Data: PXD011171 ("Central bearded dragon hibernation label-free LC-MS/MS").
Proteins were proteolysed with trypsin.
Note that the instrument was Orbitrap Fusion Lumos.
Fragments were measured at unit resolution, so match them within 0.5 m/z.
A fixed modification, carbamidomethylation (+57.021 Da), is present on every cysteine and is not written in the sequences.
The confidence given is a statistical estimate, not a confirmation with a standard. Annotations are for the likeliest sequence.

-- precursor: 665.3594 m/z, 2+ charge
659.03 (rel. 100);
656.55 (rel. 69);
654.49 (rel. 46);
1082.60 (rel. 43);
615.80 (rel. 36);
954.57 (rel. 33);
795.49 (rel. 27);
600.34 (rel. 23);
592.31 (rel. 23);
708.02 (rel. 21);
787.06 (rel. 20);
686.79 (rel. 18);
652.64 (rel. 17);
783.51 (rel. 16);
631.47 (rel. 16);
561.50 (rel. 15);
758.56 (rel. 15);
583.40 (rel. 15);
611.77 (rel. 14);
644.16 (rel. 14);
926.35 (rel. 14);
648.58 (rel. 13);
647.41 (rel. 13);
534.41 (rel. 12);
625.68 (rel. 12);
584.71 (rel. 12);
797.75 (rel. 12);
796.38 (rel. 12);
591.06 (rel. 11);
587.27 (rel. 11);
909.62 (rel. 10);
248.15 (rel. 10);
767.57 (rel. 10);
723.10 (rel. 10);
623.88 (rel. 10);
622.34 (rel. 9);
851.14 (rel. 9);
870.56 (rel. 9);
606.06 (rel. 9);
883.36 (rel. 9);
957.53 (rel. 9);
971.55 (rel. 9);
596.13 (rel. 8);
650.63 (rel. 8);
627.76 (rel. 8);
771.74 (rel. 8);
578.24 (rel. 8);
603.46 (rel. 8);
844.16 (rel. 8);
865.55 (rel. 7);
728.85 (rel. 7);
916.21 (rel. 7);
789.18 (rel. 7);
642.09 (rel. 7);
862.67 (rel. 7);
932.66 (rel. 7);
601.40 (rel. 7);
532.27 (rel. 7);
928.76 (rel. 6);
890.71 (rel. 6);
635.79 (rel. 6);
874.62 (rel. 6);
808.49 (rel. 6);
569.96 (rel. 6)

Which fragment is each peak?
248.15 y2 +TK | 534.41 y5 +SAK | 883.36 b8 | 954.57 b9 +A | 1082.60 b10 +K | 631.47 y6-H2O | 865.55 b8-H2O | 656.55 prec-H2O++

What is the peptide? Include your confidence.
RLENAPDSAKTK (confidence 98%)

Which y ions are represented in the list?
y2 and y5.